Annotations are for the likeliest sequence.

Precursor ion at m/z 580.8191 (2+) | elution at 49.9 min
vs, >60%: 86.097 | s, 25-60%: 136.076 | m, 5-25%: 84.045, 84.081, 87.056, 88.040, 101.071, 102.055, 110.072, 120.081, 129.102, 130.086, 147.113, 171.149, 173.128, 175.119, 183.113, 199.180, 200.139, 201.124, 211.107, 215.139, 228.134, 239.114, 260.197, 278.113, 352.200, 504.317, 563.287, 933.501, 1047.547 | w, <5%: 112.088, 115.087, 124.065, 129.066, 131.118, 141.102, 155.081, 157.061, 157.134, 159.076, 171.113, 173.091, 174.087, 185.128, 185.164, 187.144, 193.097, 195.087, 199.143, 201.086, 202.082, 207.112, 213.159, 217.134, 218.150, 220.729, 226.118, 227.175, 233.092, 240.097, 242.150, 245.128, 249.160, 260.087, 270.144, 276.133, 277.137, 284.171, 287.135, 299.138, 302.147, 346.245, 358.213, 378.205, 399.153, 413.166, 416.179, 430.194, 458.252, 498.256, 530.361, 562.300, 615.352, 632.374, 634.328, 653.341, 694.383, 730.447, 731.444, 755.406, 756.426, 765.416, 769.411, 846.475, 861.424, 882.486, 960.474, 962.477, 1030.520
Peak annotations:
y1: 147.113
y2: 260.197
y4: 504.317
y5: 632.374
y6: 731.444
y7: 846.475
y8: 933.501
y9: 1047.547
b2: 228.134
b4: 430.194
y1-H2O: 129.102
y1-NH3: 130.086
y5-NH3: 615.352
y8-H2O++: 458.252
y9-NH3: 1030.520
b2-NH3: 211.107
b4-NH3: 413.166
a2: 200.139
int(NS-CO): 174.087
int(NS): 202.082
int(PF-CO): 217.134
int(QP): 226.118
int(PF): 245.128
int(PFI): 358.213
int(NSDV): 416.179
imm. Q-NH3: 84.045
imm. K-NH3: 84.081
imm. L/I: 86.097
imm. N: 87.056
imm. D: 88.040
imm. Q: 101.071
imm. F: 120.081
Peptide call: INSDVQPFIK, 0.99
Elemental formula: C53H85N13O16; Calculated mass: 1159.6237 Da; Error: -0.1 ppm; Intensity explained: 56%; Source protein: All trans-polyprenyl-diphosphate synthase PDSS2 (PDSS2, Q86YH6); Protein's organism: Homo sapiens
Probably co-isolated: THLPGFVEQAEALKAK, 3+, precursor 580.32. Ions: y2 218.150, b2 239.114, y3 346.245, b3 352.200, b6 653.341, y7 730.447

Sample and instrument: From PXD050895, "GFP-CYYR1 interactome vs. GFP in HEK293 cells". Material from Homo sapiens was analysed. Digestion protease: trypsin. Instrument: Q Exactive HF-X; fragmentation: HCD.